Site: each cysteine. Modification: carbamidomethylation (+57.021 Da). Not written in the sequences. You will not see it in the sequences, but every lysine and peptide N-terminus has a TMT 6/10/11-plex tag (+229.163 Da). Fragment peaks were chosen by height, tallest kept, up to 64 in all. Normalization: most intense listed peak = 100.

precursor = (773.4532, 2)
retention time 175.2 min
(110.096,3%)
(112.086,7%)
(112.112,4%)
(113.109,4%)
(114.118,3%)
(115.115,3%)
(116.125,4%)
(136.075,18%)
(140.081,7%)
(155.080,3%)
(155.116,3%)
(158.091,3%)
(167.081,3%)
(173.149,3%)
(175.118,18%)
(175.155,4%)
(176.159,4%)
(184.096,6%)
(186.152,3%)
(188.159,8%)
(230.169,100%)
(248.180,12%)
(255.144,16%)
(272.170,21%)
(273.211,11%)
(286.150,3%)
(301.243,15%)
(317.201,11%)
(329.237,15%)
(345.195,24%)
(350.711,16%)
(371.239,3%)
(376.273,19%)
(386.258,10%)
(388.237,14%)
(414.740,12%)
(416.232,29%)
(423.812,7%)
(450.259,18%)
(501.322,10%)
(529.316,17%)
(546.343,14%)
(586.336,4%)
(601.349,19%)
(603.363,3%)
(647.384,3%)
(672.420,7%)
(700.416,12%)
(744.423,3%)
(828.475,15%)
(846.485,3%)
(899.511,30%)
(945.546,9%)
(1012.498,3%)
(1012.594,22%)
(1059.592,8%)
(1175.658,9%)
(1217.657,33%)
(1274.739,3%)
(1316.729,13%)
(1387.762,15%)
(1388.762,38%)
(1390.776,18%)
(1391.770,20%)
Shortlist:
* VGTNVQALYVPR (0.99)
Formula: C67[13C]4H117N18[15N]O19
Monoisotopic mass: 1544.8878 Da
Share of listed intensity explained: 50%
Bonds covered: 11 of 11
Order not fixed by the main ion series: none
Peak identities:
175.118 y1
272.170 y2
371.239 y3
647.384 y5
846.485 y7
945.546 y8
1059.592 y9
1217.657 y11
329.237 b1
386.258 b2
601.349 b4
700.416 b5
828.475 b6
899.511 b7
1012.594 b8
1175.658 b9
158.091 y1-17
255.144 y2-17
301.243 a1
672.420 a5
112.086 imm. R-17
136.075 imm. Y
230.169 intact tag

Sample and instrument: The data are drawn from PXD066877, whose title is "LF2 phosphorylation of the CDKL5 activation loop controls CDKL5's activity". The analysed material came from Chlamydomonas reinhardtii. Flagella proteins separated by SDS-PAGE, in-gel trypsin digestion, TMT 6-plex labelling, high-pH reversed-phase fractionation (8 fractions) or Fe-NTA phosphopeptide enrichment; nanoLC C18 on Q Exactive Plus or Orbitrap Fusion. Experimental condition: method: TMT 6-plex, Q Exactive Plus. Enzyme: trypsin. The fragmentation method was HCD.